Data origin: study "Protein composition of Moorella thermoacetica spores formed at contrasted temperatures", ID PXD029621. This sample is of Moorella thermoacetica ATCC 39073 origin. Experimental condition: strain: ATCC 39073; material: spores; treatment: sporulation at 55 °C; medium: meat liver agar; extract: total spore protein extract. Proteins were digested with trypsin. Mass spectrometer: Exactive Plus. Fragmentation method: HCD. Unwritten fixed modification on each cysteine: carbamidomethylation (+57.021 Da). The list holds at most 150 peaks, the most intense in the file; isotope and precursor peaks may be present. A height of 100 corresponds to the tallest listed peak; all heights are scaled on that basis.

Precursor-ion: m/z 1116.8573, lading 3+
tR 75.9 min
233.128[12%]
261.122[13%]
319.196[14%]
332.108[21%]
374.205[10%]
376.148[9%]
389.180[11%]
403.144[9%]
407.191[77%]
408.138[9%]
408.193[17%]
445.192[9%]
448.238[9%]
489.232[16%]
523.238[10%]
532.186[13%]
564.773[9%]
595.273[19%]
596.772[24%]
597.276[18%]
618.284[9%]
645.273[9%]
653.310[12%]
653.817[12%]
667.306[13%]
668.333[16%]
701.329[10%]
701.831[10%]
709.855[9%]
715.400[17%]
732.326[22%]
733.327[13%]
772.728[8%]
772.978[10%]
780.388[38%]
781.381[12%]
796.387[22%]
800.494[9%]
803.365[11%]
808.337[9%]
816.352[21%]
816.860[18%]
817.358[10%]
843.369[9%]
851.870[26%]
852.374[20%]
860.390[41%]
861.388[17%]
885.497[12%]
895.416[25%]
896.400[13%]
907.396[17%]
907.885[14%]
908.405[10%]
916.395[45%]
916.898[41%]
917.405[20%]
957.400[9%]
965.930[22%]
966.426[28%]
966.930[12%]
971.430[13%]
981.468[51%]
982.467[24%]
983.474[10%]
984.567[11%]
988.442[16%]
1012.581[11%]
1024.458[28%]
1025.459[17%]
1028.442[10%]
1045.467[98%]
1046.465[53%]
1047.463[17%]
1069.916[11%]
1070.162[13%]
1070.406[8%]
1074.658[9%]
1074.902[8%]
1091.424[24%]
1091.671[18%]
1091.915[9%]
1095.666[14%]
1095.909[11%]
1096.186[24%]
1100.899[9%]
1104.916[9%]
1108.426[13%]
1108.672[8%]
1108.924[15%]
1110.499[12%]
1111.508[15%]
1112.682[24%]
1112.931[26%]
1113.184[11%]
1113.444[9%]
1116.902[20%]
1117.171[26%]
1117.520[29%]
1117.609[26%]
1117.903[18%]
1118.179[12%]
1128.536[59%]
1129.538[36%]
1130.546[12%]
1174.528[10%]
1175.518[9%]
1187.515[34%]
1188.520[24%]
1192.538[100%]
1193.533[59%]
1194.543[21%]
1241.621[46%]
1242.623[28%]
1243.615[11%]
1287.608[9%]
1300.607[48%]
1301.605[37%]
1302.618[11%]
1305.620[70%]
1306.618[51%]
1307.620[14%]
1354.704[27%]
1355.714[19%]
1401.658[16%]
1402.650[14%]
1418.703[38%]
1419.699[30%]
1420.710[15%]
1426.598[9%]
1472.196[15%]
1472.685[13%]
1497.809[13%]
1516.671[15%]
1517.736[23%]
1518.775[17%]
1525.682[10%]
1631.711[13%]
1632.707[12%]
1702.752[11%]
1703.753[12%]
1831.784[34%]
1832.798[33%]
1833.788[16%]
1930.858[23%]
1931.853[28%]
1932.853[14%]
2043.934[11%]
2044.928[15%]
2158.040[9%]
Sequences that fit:
1. KYDPYLDEYLTDDAEVIIFGQGAHM(+15.99)ETAK (confidence 0.99)
Modifications: oxidation on M25
Formula: C150H222N34O51S
Monoisotopic mass: 3347.5544 Da
Intensity explained: 76%
Bond coverage: 23 of 28
Residues whose order the peaks leave open: K1-D3, P4-Y5, T27-K29
Fragment assignments: 1192.538 (y(11)), 1045.467 (y(10)), 407.191 (b(3)), 1305.620 (y(12)), 1128.536 (y(11)-CH4SO), 1193.533 (y(11) 13C), 1046.465 (y(10) 13C), 1306.618 (y(12) 13C), 981.468 (y(10)-CH4SO), 1300.607 (b(10)), 1241.621 (y(12)-CH4SO), 916.395 (b(15)(2+)), 860.390 (y(8)), 916.898 (b(15)(2+) 13C), 1418.703 (y(13)), 780.388 (b(6)), 1301.605 (b(10) 13C), 1129.538 (y(11)-CH4SO 13C), 1187.515 (b(9)), 1831.784 (b(15)), 1832.798 (b(15) 13C), 1419.699 (y(13) 13C), 1242.623 (y(12)-CH4SO 13C), 966.426 (b(16)(2+) 13C), 1931.853 (b(16) 13C), 1024.458 (b(8)), 1354.704 (y(13)-CH4SO), 851.870 (b(14)(2+)), 895.416 (b(7)), 982.467 (y(10)-CH4SO 13C), 1188.520 (b(9) 13C), 596.772 (y(11)(2+)), 1930.858 (b(16)), 732.326 (y(6)), 796.387 (y(8)-CH4SO), 965.930 (b(16)(2+)), 332.108 (internal-TDD), 1194.543 (y(11) 13C2), 816.352 (b(13)(2+)), 917.405 (b(15)(2+) 13C2), 852.374 (b(14)(2+) 13C), 1355.714 (y(13)-CH4SO 13C), 595.273 (y(5)), 597.276 (y(11)(2+) 13C), 816.860 (b(13)(2+) 13C), 1025.459 (b(8) 13C), 907.396 (b(15)-H2O(2+)), 1047.463 (y(10) 13C2), 408.193 (b(3) 13C), 861.388 (y(8) 13C), 489.232 (internal-DPYL), 988.442 (y(9)), 1833.788 (b(15) 13C2), 1401.658 (b(11)), 668.333 (y(6)-CH4SO), 2044.928 (b(17) 13C), 1516.671 (b(12)), 1420.710 (y(13) 13C2), 1307.620 (y(12) 13C2), 319.196 (y(3)), 1402.650 (b(11) 13C), 1932.853 (b(16) 13C2), 907.885 (b(15)-NH3(2+)), 667.306 (b(5)), 261.122 (internal-PY), 1631.711 (b(13)), 733.327 (y(6) 13C), 233.128 (internal-PY-CO), 1632.707 (b(13) 13C), 966.930 (b(16)(2+) 13C2), 1703.753 (b(14) 13C), 653.817 (y(12)(2+) 13C), 1130.546 (y(11)-CH4SO 13C2), 653.310 (y(12)(2+)), 1702.752 (b(14)), 2043.934 (b(17)), 803.365 (y(7)), 389.180 (b(3)-H2O), 1302.618 (b(10) 13C2), 701.329 (b(11)(2+)), 983.474 (y(10)-CH4SO 13C2), 374.205 (internal-PYL), 701.831 (b(11)(2+) 13C), 523.238 (y(10)(2+)), 817.358 (b(13)(2+) 13C2), 1028.442 (y(10)-NH3), 1174.528 (y(11)-H2O), 403.144 (internal-TDDA), 564.773 (y(11)-CH4SO(2+)), 843.369 (y(8)-NH3), 408.138 (internal-DEY), 448.238 (y(4)), 376.148 (internal-YDP), 709.855 (y(13)(2+)), 1287.608 (y(12)-H2O), 445.192 (internal-LTDD)
Another precursor seems to contribute: LLSLVPGKPYQEDGAVAIDGDLIVAVGPTAELK (3+), giving 715.400 (y(7)), 885.497 (y(9)), 984.567 (y(10)), 1497.809 (y(15))